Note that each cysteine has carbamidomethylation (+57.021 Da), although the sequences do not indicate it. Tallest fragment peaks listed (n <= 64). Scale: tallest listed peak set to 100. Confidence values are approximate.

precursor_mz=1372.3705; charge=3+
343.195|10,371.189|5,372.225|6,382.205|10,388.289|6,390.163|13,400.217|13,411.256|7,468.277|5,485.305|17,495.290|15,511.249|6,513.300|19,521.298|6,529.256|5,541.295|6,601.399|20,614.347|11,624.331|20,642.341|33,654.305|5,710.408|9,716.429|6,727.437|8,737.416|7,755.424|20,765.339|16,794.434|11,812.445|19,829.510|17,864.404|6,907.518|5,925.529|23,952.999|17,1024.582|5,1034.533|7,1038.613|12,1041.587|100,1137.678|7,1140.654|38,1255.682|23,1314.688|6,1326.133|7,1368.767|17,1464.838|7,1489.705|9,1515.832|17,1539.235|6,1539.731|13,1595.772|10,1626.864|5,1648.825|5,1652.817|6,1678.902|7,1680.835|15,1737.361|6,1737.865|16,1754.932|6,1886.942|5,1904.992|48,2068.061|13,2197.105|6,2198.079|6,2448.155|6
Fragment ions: {"343.20": "b4", "371.19": "int AGLE", "372.23": "a5", "382.21": "b5-H2O", "388.29": "y3", "390.16": "int EYP", "400.22": "b5", "485.31": "a6", "495.29": "b6-H2O", "513.30": "b6", "521.30": "y9++", "601.40": "y5", "614.35": "a7", "624.33": "b7-H2O", "642.34": "b7", "654.31": "int PDLDNV", "716.43": "y6", "727.44": "a8", "737.42": "b8-H2O", "755.42": "b8", "765.34": "int PEYFLD", "794.43": "b9-H2O", "812.45": "b9", "829.51": "y7", "907.52": "b10-H2O", "925.53": "b10", "953.00": "y16++", "1034.53": "y17++", "1038.61": "b11", "1041.59": "y9", "1137.68": "b12", "1140.65": "y10", "1255.68": "y11", "1326.13": "y22++", "1368.77": "y12", "1464.84": "b15", "1489.71": "y25++", "1515.83": "y13", "1539.24": "y26++", "1539.73": "y26++ M+1", "1595.77": "y27++", "1648.83": "y29-CH4SO++", "1678.90": "y14", "1680.84": "y29++", "1737.36": "y30++", "1737.87": "y30++ M+1", "1886.94": "y33++", "1904.99": "y16", "2068.06": "y17", "2197.11": "y18", "2198.08": "y18 M+1"}
Likeliest peptide: TGLAGLEIGILVNNVGM(ox)SYEYPEYFLDVPDLDNVIKK, 99%
Mods: oxidation on M17
Mass error: +0.9 ppm
Bonds covered: 23 of 36
Order not shown by the fragments: T1-A4, N13-V15, G16-Y19, P22-E23, P29-D30, N33-V34, I35-K37

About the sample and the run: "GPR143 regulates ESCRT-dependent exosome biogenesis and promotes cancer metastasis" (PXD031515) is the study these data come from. The sample is from Homo sapiens. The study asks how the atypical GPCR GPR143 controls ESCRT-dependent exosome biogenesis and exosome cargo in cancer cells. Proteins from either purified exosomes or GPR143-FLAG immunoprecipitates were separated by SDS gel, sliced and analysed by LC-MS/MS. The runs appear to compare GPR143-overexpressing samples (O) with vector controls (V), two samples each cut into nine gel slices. Acquisition was done on Q Exactive.